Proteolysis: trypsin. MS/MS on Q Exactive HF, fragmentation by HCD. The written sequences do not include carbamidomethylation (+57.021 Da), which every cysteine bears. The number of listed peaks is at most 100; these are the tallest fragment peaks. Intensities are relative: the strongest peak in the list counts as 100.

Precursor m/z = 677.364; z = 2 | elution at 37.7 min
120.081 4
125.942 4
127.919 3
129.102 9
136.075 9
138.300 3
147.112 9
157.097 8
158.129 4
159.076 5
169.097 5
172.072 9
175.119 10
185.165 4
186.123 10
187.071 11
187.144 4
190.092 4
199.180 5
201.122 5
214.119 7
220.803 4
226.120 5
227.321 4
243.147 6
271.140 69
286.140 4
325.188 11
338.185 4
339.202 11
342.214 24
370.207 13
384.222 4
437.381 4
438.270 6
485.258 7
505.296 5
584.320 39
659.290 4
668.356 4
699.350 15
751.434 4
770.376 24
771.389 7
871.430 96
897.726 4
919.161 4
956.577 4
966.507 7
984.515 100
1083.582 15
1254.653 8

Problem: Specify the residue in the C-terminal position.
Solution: R = arginine.

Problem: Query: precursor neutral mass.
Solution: 1352.713 Da, obtained as 2 × (m/z − 1.00728).

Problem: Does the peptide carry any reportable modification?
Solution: No modification to report.

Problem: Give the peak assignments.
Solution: 175.119 = y1, 338.185 = y2, 485.258 = y3, 584.320 = y4, 699.350 = y5, 770.376 = y6, 871.430 = y7, 984.515 = y8, 1083.582 = y9, 1254.653 = y11, 157.097 = b2, 271.140 = b3, 370.207 = b4, 966.507 = y8-H2O, 129.102 = a2, 243.147 = a3, 342.214 = a4, 668.356 = p-H2O++, 159.076 = internal-AD-CO, 172.072 = internal-GN, 186.123 = internal-NV-CO, 187.071 = internal-AD, 214.119 = internal-NV, 286.140 = internal-ADV, 384.222 = internal-GNVL, 120.081 = immonium F, 136.075 = immonium Y

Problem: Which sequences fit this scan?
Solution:
1. VGNVLTADVFYR (secure, 99%)

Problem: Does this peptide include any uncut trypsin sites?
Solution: No, none.

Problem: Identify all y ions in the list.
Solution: y1, y2, y3, y4, y5, y6, y7, y8, y9 and y11.

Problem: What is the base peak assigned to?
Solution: The peak at m/z 984.515 is y8: the last 8 residues (LTADVFYR), charge 1+.